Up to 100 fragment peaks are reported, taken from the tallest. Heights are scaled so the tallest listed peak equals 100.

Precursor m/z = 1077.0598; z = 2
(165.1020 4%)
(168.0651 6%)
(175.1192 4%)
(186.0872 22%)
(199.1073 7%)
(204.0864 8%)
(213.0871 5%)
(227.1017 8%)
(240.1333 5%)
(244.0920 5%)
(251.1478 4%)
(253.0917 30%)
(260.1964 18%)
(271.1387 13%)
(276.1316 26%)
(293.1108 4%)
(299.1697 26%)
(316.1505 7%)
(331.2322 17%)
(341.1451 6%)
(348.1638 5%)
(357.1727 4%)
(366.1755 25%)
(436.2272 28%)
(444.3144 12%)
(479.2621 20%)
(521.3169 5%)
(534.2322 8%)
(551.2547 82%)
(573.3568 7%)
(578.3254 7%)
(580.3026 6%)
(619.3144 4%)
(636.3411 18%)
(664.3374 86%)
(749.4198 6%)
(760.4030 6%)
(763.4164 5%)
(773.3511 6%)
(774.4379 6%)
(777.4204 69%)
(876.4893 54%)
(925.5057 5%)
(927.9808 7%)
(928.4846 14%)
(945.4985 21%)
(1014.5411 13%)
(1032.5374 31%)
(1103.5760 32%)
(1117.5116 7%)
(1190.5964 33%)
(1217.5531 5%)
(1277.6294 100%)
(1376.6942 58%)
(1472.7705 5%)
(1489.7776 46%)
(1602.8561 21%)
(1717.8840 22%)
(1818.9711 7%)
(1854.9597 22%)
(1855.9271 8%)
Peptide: NAIHDILVSSASGNSNELALK (confidence 0.99)
Elemental formula: C91H153N27O33 | Residues the ladder does not order: N1-A2, G13-N14, S15-N16, L20-K21
Matched peaks: 260.1964 y2 | 331.2322 y3 | 444.3144 y4 | 573.3568 y5 | 774.4379 y7 | 945.4985 y9 | 1032.5374 y10 | 1103.5760 y11 | 1190.5964 y12 | 1277.6294 y13 | 1376.6942 y14 | 1489.7776 y15 | 1602.8561 y16 | 1717.8840 y17 | 1854.9597 y18 | 927.9808 y18++ | 186.0872 b2 | 299.1697 b3 | 436.2272 b4 | 551.2547 b5 | 664.3374 b6 | 777.4204 b7 | 876.4893 b8 | 1472.7705 y15-NH3 | 534.2322 b5-NH3 | 760.4030 b7-NH3 | 636.3411 a6 | 244.0920 int. NE | 251.1478 int. IH | 253.0917 int. HD | 357.1727 int. NEL | 366.1755 int. IHD | 479.2621 int. IHDI | 928.4846 y18++ isotope

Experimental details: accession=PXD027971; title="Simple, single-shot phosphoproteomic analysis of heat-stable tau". Species listed for the study: Macaca mulatta and Rattus norvegicus. Experimental condition: material: dorsolateral prefrontal cortex; time: 25.3 years of age; age group: aged; extract: heat-stable fraction, total lysate (unenriched). Digestion protease: trypsin. Data acquired on Q Exactive.